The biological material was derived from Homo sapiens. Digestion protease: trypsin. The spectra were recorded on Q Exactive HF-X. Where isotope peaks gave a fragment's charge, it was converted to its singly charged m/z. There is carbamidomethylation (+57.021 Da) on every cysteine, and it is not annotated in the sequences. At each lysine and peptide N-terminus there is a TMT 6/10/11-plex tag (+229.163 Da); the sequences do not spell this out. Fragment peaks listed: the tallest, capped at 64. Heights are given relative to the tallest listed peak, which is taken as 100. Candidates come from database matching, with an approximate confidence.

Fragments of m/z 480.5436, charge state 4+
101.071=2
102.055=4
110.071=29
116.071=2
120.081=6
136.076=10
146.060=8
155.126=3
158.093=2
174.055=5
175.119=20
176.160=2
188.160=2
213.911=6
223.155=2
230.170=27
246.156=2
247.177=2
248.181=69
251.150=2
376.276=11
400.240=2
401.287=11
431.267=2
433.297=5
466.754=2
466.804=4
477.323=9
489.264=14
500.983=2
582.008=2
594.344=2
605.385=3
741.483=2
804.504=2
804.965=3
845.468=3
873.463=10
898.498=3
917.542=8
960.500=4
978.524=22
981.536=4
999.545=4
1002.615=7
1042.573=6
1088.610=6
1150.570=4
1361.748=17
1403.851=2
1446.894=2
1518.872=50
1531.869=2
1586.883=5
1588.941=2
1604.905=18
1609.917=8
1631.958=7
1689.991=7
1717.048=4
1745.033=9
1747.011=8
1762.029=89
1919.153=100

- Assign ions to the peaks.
  y1+ = 175.119; y3+ = 401.287; y6+ = 1002.615; y9+ = 1588.941; b4+ = 917.542; b6+ = 1403.851; b7+ = 1518.872; b8+ = 1631.958; b9+ = 1745.033; y1-NH3+ = 158.093; a9+ = 1717.048; prec+ = 1919.153; imm(E) = 102.055; tag ion = 230.170

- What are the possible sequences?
  TNKDEKDILR
Assignment confidence: 0.99
Next best: none in contention

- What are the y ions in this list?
  y1, y3, y6 and y9.